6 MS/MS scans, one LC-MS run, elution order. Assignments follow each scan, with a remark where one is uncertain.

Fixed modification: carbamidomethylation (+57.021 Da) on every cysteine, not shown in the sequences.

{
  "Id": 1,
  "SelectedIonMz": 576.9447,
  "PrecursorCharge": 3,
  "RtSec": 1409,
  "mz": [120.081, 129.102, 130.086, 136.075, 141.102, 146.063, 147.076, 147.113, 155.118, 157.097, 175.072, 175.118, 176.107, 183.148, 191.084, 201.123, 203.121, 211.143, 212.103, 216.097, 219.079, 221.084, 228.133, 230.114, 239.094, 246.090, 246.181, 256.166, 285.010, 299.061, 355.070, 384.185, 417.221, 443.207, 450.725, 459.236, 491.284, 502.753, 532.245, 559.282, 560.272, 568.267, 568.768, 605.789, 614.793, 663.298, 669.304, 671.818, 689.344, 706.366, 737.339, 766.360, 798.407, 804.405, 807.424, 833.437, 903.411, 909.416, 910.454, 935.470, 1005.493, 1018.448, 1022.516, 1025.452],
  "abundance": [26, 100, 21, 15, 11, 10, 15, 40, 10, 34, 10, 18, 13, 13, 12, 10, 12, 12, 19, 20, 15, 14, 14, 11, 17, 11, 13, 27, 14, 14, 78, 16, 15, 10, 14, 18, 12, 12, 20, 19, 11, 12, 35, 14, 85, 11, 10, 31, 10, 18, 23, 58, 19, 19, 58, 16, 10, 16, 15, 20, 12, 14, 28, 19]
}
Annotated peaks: no assignments
Peptide: not identified

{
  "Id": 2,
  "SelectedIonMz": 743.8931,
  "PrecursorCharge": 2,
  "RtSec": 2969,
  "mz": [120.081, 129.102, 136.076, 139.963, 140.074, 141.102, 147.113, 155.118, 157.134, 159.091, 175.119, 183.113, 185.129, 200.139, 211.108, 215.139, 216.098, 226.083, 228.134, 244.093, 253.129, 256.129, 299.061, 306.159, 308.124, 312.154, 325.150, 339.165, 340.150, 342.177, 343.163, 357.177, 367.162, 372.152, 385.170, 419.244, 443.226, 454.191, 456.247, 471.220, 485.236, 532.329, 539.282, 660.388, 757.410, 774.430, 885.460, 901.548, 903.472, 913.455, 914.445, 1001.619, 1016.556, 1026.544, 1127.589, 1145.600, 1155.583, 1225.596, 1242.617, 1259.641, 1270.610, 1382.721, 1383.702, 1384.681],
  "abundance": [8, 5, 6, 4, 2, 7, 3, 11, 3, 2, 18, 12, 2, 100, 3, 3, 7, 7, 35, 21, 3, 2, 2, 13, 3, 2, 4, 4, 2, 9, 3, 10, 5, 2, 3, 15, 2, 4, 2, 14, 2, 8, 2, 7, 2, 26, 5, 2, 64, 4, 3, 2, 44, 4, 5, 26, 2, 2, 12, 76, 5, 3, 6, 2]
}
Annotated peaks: no assignments
Peptide: no peptide assigned

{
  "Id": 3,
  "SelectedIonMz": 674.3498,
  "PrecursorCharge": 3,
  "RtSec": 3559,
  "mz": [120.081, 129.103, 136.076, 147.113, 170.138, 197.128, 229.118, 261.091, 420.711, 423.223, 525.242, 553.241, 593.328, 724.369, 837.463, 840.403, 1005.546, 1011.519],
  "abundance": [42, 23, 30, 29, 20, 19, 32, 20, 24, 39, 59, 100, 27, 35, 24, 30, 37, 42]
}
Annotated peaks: imm. F (120.081), y1-H2O (129.103), y1 (147.113), b2 (197.128), y3 (423.223), y5 (593.328), y6 (724.369), y7 (837.463), y9 (1011.519)
Peptide: VPAN[Deamidated]DKEALASSLMGIFEK
Confidence: 0.60
Also possible: VPANDKEALASSLMGIFEK isolated at M+1 (0.30)

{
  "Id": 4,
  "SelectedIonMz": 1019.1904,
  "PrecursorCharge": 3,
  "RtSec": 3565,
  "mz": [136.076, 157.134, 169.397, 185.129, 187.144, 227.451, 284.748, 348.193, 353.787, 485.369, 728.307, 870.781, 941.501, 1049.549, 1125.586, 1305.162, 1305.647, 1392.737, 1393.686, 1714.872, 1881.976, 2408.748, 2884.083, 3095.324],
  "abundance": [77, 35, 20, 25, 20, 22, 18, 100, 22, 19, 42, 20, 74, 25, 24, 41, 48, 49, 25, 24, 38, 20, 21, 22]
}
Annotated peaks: imm. Y (136.076), a2 (157.134), b2 (185.129), b3 (348.193), y18++ (941.501), y20++ (1049.549), y10 (1125.586), y25++ (1305.162), y18 (1881.976)
Peptide: AIYVPADDLTDPAPATTFAHLDANTVLSR
Confidence: 0.60
Also possible: none

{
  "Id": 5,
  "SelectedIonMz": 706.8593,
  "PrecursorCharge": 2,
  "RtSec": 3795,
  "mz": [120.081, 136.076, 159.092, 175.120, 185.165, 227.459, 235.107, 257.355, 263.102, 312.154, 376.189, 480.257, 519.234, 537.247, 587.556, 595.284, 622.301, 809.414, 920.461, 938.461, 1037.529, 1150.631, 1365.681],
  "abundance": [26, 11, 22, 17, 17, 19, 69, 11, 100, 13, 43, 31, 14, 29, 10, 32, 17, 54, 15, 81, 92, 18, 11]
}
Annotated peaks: imm. F (120.081), y1 (175.120), a2 (235.107), b2 (263.102), b3 (376.189), y4 (480.257), y5 (595.284), y9 (1037.529)
Peptide: DFIIESLDASFR
Confidence: 0.90
Also possible: none
Modified residues: none
Share of listed intensity explained: 55%
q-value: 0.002

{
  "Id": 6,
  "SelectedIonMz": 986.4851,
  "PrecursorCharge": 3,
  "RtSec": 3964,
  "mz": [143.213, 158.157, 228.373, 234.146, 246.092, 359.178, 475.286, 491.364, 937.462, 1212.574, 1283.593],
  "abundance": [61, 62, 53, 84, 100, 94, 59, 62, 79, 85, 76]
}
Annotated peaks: y2 (234.146), b2 (246.092), b3 (359.178), y5 (475.286), y9 (937.462), y12 (1212.574), y13 (1283.593)
Peptide: NMITGTSQADCAVLIVASSTGEFEAGISK
Confidence: 0.90
Also possible: none
Modified residues: only the fixed ones
Share of listed intensity explained: 71%
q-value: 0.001

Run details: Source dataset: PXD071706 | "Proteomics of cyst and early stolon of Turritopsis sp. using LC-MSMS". Cysts and early stolons lysed, reduced/alkylated, proteolytically digested and cleaned up; label-free LC-MS/MS on an Orbitrap instrument; data processed in Proteome Discoverer. Experimental condition: organism: Turritopsis sp; material: early stolon; treatment: mechanical injury. Proteins were proteolysed with trypsin. Instrument = LTQ Orbitrap; fragmentation = HCD.